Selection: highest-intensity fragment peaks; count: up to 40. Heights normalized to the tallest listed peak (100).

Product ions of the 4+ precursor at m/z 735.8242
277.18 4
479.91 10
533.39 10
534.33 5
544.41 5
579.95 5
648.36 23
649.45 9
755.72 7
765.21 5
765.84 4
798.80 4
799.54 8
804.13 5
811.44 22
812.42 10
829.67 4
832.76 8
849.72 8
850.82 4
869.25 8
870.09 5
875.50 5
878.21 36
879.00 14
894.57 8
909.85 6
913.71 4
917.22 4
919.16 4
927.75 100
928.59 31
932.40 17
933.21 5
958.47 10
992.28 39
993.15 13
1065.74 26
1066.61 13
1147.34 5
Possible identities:
1) KFDPADPYSTSHYSTGVEM[+15.9949]YDSQGNK, probability 99%
Modified residues: oxidation on M19
Intensity explained: 71%
From protein: Flagellar hook protein FlgE (flgE, Q6MHY9)
Organism: Bdellovibrio bacteriovorus
Measured neutral mass: 2939.268 Da
Order taken from the database: K1-T10, S11-Y13, Q23-K26
Fragment matches: 479.91 (y8²⁺) | 533.39 (y5) | 534.33 (y5 iso1) | 544.41 (y9²⁺) | 648.36 (y6) | 649.45 (y6 iso1) | 755.72 (b13²⁺) | 765.21 (b20³⁺) | 798.80 (b14²⁺) | 811.44 (y7) | 812.42 (y7 iso1) | 832.76 (b22³⁺) | 849.72 (b15²⁺) | 878.21 (b16²⁺) | 909.85 (y16²⁺) | 927.75 (b17²⁺) | 932.40 (b25³⁺ or y25-H2O³⁺) | 958.47 (y8) | 992.28 (b18²⁺) | 1065.74 (b19²⁺) | 1147.34 (b20²⁺)

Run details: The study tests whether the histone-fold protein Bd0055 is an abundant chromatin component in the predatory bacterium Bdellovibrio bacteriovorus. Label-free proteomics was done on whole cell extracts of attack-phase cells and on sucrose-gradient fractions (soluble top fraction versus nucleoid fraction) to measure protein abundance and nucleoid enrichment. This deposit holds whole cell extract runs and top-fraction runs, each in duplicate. Sample details: organism: Bdellovibrio bacteriovorus; material: cells; extract: sucrose gradient top fraction (soluble cytosolic proteins); method: LTQ Orbitrap Velos, CID, 120 min stepped gradient. The digesting enzyme was trypsin. Acquired with CID fragmentation. Fragments were measured at unit resolution, so match them within 0.5 m/z.